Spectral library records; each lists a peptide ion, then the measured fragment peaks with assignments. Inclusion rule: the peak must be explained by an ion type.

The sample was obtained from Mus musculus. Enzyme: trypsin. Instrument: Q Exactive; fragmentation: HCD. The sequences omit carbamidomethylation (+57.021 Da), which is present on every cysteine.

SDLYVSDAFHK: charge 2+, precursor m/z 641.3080
[110.071,351] [Imm-H]
[120.080,174] [Imm-F]
[129.102,314] [y1-H2O+]
[130.086,123] [y1-NH3+]
[136.075,662] [Imm-Y]
[147.112,217] [y1+]
[175.071,167] [a2+]
[203.065,502] [b2+]
[249.159,273] [int. LY-CO]
[266.160,283] [y2-H2O+]
[277.153,221] [int. LY]
[284.171,529] [y2+]
[285.134,92] [int. FH]
[288.155,98] [a3+]
[316.149,999] [b3+]
[431.239,161] [y3+]
[451.217,126] [a4+]
[479.211,169] [b4+]
[502.276,233] [y4+]
[617.303,139] [y5+]
[686.325,105] [y6-H2O+]
[704.334,898] [y6+]
[785.392,103] [y7-H2O+]
[803.401,909] [y7+]
[966.465,552] [y8+]
Estimated probability: 99%

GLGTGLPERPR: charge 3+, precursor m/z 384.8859
[86.096,911] [Imm-L/I]
[131.081,50] [int. GT-CO]
[141.065,36] [int. GT-H2O]
[143.117,999] [a2+]
[159.076,41] [int. GT]
[171.112,164] [b2+]
[175.118,105] [y1+]
[198.086,159] [int. GTG-H2O]
[214.639,49] [y3++]
[216.098,39] [int. GTG]
[272.171,74] [y2+]
[319.173,103] [y5-NH3++]
[327.686,143] [y5++]
[378.882,34] [parent-H2O+++]
[412.739,113] [y7++]
[428.272,39] [y3+]
[463.263,59] [y8++]
[482.768,169] [y9-H2O++]
[491.773,593] [y9++]
[637.339,223] [y5-NH3+]
[654.366,162] [y5+]
Estimated probability: 99%